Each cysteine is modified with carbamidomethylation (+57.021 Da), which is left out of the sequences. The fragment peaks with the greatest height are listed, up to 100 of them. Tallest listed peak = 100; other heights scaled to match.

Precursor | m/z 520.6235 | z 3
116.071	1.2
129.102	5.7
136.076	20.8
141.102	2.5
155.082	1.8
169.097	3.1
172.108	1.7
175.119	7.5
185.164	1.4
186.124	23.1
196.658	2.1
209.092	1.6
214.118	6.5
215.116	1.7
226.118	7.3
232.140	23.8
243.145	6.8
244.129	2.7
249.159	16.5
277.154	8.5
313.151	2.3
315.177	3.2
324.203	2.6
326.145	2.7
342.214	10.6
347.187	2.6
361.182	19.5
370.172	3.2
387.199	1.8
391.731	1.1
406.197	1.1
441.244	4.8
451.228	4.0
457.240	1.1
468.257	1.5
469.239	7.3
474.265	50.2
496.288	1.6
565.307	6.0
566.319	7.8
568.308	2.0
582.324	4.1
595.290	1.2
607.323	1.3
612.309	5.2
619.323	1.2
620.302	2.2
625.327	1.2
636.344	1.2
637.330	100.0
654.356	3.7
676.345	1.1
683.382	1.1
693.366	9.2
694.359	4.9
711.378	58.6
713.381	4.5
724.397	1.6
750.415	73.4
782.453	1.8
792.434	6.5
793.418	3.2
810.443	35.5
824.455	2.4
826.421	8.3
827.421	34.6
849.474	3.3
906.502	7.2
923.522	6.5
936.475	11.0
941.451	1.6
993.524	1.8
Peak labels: 136.076 (imm Y), 155.082 (int PG), 175.119 (y1), 215.116 (y2-NH3), 226.118 (b2-NH3), 232.140 (y2), 243.145 (b2), 244.129 (int SGV), 249.159 (int LY-CO), 277.154 (int LY), 313.151 (int PGAS), 324.203 (b3-H2O), 342.214 (b3), 347.187 (b8-H2O²⁺), 361.182 (y3), 370.172 (int PGASG), 406.197 (int YLE), 457.240 (y4-NH3), 469.239 (int PGASGV), 474.265 (y4), 496.288 (b5), 619.323 (y5-H2O), 620.302 (y5-NH3), 636.344 (b7-H2O), 637.330 (y5), 654.356 (b7), 683.382 (a8), 693.366 (b14²⁺), 694.359 (b8-NH3), 711.378 (b8), 750.415 (y6), 782.453 (a9), 792.434 (b9-H2O), 793.418 (b9-NH3), 810.443 (b9), 849.474 (y7), 906.502 (y8), 923.522 (b10), 993.524 (y9)
Sequence: NKVPGASGVLYLEGR, probability 99%
Modifications: none
Theoretical neutral mass: 1558.8467 Da
Matched intensity: 76%
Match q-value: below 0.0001
Organism: Sordaria macrospora
Neutral mass: 1558.849 Da

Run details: Sampled organism(s): Sordaria macrospora. Sample details: strain: R19027 (wild type); genotype: wild type; genome: PRJNA391581; material: mycelium; time: 7 days; medium: BMM liquid medium; method: trypsin digestion, pH 8. Protein digestion was performed with trypsin.